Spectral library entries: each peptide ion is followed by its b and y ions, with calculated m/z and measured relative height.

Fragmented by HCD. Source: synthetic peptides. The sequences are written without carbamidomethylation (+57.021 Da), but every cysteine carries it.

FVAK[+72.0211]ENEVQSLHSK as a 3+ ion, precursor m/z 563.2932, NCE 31
> 147.113 (I=54) "y1"
> 234.145 (I=67) "y2"
> 247.144 (I=90) "b2"
> 318.181 (I=19) "b3"
> 371.204 (I=98) "y3"
> 484.288 (I=30) "y4"
> 518.297 (I=20) "b4"
> 521.270 (I=24) "y9 2+"
> 571.320 (I=51) "y5"
> 685.849 (I=30) "y11 2+"
> 699.378 (I=100) "y6"
> 721.368 (I=9) "y12 2+"
> 761.383 (I=15) "b6"
> 798.447 (I=52) "y7"
> 890.425 (I=29) "b7"
> 989.494 (I=7) "b8"
> 1041.532 (I=31) "y9"
> 1170.575 (I=41) "y10"

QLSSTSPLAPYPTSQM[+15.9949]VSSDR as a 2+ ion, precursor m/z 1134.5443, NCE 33
> 175.119 (I=96) "y1"
> 242.150 (I=15) "b2"
> 464.210 (I=21) "y4"
> 1123.505 (I=46) "y10"
> 1383.621 (I=100) "y12"
> 1454.658 (I=39) "y13"
> 1664.795 (I=19) "y15"

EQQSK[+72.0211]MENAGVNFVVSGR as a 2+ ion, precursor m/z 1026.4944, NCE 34
> 175.119 (I=42) "y1"
> 232.140 (I=20) "y2"
> 258.108 (I=23) "b2"
> 319.172 (I=70) "y3"
> 418.241 (I=52) "y4"
> 517.309 (I=24) "y5"
> 664.378 (I=16) "y6"
> 778.421 (I=36) "y7"
> 877.489 (I=13) "y8"
> 933.398 (I=10) "b7"
> 934.510 (I=78) "y9"
> 1005.548 (I=50) "y10"
> 1119.591 (I=74) "y11"
> 1248.633 (I=85) "y12"
> 1379.674 (I=100) "y13"
> 1579.790 (I=31) "y14"
> 1666.822 (I=44) "y15"

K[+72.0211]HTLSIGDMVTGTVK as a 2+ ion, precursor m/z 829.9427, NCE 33
> 147.113 (I=15) "y1"
> 246.181 (I=9) "y2"
> 338.182 (I=100) "b2"
> 404.250 (I=13) "y4"
> 439.230 (I=21) "b3"
> 505.298 (I=17) "y5"
> 604.366 (I=5) "y6"
> 639.346 (I=6) "b5"
> 729.885 (I=12) "y14 2+"
> 735.407 (I=12) "y7"
> 752.430 (I=6) "b6"
> 907.455 (I=22) "y9"
> 924.479 (I=10) "b8"
> 1020.539 (I=7) "y10"
> 1055.519 (I=11) "b9"
> 1107.571 (I=30) "y11"
> 1154.587 (I=6) "b10"
> 1220.656 (I=12) "y12"
> 1321.703 (I=26) "y13"

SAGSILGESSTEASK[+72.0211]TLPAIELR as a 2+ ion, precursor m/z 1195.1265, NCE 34
> 175.119 (I=62) "y1"
> 288.203 (I=19) "y2"
> 303.130 (I=18) "b4"
> 416.214 (I=13) "b5"
> 417.246 (I=20) "y3"
> 698.420 (I=100) "y6"
> 912.551 (I=14) "y8"
> 1112.667 (I=13) "y9"
> 1270.737 (I=26) "y11"
> 1500.827 (I=24) "y13"
> 1674.891 (I=23) "y15"
> 1860.955 (I=26) "y17"

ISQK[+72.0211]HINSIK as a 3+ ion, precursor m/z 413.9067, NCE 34
> 147.113 (I=100) "y1"
> 201.123 (I=10) "b2"
> 260.197 (I=6) "y2"
> 347.229 (I=6) "y3"
> 356.211 (I=3) "y6 2+"
> 456.269 (I=11) "y7 2+"
> 461.272 (I=21) "y4"
> 563.814 (I=7) "y9 2+"
> 574.356 (I=17) "y5"
> 666.357 (I=10) "b5"
> 711.415 (I=25) "y6"
> 911.531 (I=15) "y7"
> 980.516 (I=2) "b8"